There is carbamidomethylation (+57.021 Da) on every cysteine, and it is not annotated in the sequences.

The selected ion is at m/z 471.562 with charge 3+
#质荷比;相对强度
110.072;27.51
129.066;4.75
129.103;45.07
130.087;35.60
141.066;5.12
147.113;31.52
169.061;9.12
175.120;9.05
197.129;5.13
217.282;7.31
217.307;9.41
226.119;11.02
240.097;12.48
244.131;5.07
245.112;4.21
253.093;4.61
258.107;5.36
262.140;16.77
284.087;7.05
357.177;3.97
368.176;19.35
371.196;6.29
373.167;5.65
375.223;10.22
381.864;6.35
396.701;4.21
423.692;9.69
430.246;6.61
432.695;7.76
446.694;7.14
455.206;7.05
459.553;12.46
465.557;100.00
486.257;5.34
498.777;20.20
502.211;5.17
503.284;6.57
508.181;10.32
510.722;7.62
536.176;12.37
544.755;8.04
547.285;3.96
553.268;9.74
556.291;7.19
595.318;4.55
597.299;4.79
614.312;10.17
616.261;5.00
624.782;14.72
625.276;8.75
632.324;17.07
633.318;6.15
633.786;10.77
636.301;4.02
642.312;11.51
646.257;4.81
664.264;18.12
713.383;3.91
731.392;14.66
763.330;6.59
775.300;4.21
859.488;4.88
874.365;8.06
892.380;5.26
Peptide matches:
#1 EGDDHKVEQLDK: confident, 99%
Modified residues: none | Elemental formula: C58H93N17O24 | Backbone bonds with an ion: 10 of 11 | Organism: Homo sapiens | Measured neutral mass: 1411.664 Da | Peptide ends: one end was not made by the enzyme | Order not shown by the fragments: G2-D3
Peak identities: 147.113 y1 +K, 262.140 y2 +D, 375.223 y3 +L, 503.284 y4 +Q, 632.324 y5 +E, 731.392 y6 +V, 859.488 y7 +K, 430.246 y7++, 498.777 y8++ +H, 556.291 y9++ +D, 371.196 y9+++, 642.312 y11++ +GD, 633.786 b11++, 129.103 y1-H2O, 130.087 y1-NH3, 244.131 y2-H2O, 245.112 y2-NH3, 486.257 y4-NH3, 614.312 y5-H2O, 713.383 y6-H2O, 547.285 y9-H2O++, 169.061 b2-H2O, 284.087 b3-H2O, 536.176 b5-H2O, 664.264 b6-H2O, 763.330 b7-H2O, 892.380 b8-H2O, 446.694 b8-H2O++, 510.722 b9-H2O++, 624.782 b11-H2O++, 625.276 b11-NH3++, 465.557 precursor-H2O+++, 240.097 internal-EQ-H2O, 253.093 internal-DH, 258.107 internal-EQ, 357.177 internal-VEQ, 110.072 imm H

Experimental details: The biological material was derived from Homo sapiens. Proteolysis: trypsin. Acquired on Q Exactive with HCD.